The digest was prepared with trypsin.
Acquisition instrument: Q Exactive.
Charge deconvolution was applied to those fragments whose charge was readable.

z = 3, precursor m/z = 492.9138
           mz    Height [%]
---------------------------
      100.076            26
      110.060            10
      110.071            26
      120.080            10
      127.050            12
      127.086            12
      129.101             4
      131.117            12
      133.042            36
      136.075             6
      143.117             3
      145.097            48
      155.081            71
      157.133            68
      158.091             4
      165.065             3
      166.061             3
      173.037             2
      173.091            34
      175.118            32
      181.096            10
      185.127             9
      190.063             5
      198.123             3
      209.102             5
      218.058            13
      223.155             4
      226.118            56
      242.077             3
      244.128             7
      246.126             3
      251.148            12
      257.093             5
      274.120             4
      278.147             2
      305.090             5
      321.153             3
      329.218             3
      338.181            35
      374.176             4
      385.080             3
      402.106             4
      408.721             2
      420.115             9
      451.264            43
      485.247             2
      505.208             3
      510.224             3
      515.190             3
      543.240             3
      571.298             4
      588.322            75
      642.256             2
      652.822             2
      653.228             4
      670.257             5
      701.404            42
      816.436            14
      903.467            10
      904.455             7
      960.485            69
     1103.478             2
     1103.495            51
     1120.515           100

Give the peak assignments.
{"175.118": "y1", "338.181": "y2", "451.264": "y3", "588.322": "y4", "701.404": "y5", "816.436": "y6", "408.721": "y6++", "903.467": "y7", "960.485": "y8", "1120.515": "y9", "652.822": "y11++", "173.091": "b2", "244.128": "b3", "158.091": "y1-NH3", "321.153": "y2-NH3", "571.298": "y4-NH3", "1103.495": "y9-NH3", "155.081": "b2-H2O", "226.118": "b3-H2O", "145.097": "a2", "157.133": "int(AI-CO)", "185.127": "int(AI)", "190.063": "int(C[Carbamidomethyl]G-CO)", "218.058": "int(C[Carbamidomethyl]G)", "223.155": "int(LH-CO)", "246.126": "int(IC[Carbamidomethyl]-CO)", "251.148": "int(LH)", "274.120": "int(IC[Carbamidomethyl])", "305.090": "int(C[Carbamidomethyl]GS)", "420.115": "int(C[Carbamidomethyl]GSD)", "110.071": "Imm-H", "133.042": "Imm-C(cam)", "136.075": "Imm-Y"}

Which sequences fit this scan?
ATAIC[Carbamidomethyl]GSDLHLYR (prob. 0.99)

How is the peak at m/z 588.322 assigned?
m/z 588.322 is due to y4, that is, the last 4 residues (HLYR), charge 1+.